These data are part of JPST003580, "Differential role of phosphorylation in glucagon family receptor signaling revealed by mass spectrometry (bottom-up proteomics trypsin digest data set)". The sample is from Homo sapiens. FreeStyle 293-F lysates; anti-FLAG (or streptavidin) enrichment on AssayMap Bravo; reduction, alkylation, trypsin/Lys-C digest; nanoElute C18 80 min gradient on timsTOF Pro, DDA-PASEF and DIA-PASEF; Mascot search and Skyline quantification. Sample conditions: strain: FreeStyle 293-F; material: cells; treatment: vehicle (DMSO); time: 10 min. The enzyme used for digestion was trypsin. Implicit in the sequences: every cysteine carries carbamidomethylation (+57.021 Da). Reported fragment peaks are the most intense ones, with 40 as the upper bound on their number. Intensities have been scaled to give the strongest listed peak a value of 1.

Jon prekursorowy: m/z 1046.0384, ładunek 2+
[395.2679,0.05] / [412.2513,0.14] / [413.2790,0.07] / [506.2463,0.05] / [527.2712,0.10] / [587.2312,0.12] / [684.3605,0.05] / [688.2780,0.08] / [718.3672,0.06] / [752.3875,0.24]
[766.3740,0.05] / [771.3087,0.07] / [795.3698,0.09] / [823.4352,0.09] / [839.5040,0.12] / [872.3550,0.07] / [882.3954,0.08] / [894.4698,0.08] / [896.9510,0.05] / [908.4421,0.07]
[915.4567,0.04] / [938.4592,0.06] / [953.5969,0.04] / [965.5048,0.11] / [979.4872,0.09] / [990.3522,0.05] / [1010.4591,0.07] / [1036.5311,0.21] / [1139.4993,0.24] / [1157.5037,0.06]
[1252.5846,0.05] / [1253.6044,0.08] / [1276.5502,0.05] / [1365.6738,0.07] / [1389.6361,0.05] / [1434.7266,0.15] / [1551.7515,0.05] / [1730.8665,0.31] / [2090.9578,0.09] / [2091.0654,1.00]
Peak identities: y12 = 1139.4993, b8 = 839.5040, y9 = 795.3698, y10 = 882.3954, y14 = 1365.6738, b4 = 413.2790, y11 = 1010.4591, y19-NH3++ = 938.4592, b4-H2O = 395.2679, y13 = 1252.5846
Possible peptides:
- VVTLQGQIIEQSGTMTGGGSK (fairly confident, 90%)
Modifications: none; Chemical formula: C87H151N25O32S; Calculated mass: 2090.0678 Da; Precursor mass error: -2.6 ppm; Protein: Structural maintenance of chromosomes protein 4 (SMC4, Q9NTJ3); Protein positions: 737-757; Species: Homo sapiens; Precursor neutral mass: 2090.062 Da; Stretches of unproven order: V1-L4, Q5-Q7, G13-K21